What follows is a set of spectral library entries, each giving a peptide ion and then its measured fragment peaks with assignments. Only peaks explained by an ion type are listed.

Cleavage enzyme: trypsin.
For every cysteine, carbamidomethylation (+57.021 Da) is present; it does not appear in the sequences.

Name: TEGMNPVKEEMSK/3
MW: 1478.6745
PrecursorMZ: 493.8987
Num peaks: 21
102.0557 186 Imm-E
104.0531 94 Imm-M
129.1022 999 y_1-H2O
130.0861 168 y_1-NH3
147.1127 380 y_1
203.1024 886 a_2
231.0976 322 b_2
234.1448 161 y_2
303.1113 77 internal GMN
365.1881 112 y_3
474.2481 356 y_8 2+
522.2654 74 y_9-H2O 2+
522.7523 88 y_9-NH3 2+
531.2625 183 y_9 2+
623.2691 192 y_5
625.2984 743 y_11 2+
680.8173 168 y_12-H2O 2+
689.8187 171 y_12 2+
751.3701 229 y_6
947.4849 351 y_8
1061.5253 69 y_9
Assignment confidence: confident, 99%